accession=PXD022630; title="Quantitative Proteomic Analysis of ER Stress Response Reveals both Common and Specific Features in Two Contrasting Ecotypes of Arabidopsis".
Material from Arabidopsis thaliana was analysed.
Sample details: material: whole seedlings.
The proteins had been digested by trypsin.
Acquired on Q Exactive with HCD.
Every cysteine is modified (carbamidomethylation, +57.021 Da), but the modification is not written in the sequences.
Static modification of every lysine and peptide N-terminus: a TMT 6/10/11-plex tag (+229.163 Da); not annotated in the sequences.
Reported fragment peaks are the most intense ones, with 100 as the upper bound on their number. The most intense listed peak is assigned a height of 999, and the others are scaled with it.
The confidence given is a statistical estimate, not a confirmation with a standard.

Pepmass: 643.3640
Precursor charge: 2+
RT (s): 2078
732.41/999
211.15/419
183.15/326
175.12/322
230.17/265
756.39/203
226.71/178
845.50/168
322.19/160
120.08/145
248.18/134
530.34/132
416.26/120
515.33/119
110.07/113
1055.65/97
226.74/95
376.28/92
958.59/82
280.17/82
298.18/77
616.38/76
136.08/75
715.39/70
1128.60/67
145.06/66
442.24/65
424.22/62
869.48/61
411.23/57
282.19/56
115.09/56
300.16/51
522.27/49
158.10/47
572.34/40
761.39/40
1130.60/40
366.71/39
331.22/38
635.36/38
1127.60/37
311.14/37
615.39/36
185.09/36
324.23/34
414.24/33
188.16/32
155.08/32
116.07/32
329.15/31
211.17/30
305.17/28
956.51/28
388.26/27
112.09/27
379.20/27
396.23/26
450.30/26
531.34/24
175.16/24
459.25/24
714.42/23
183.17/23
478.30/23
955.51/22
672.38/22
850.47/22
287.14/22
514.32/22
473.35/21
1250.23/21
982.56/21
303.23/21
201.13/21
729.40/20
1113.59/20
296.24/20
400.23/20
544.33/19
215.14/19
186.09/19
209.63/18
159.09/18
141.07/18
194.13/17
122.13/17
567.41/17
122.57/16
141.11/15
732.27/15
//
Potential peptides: {"TFYDLLER": "firm"}
Molecular formula: C57[13C]4H93N12[15N]O17 | Precursor error: +16.9 ppm | Explained intensity: 22% | Backbone bonds with an ion: 6 of 7 | Residues the ladder does not order: Y3-D4
Matched peaks:
175.12 y1
530.34 y4
955.51 y7
331.22 b1
478.30 b2
756.39 b4
869.48 b5
982.56 b6
158.10 y1-NH3
287.14 y2-NH3
400.23 y3-NH3
303.23 a1
450.30 a2
112.09 imm R-NH3
120.08 imm F
136.08 imm Y
230.17 whole tag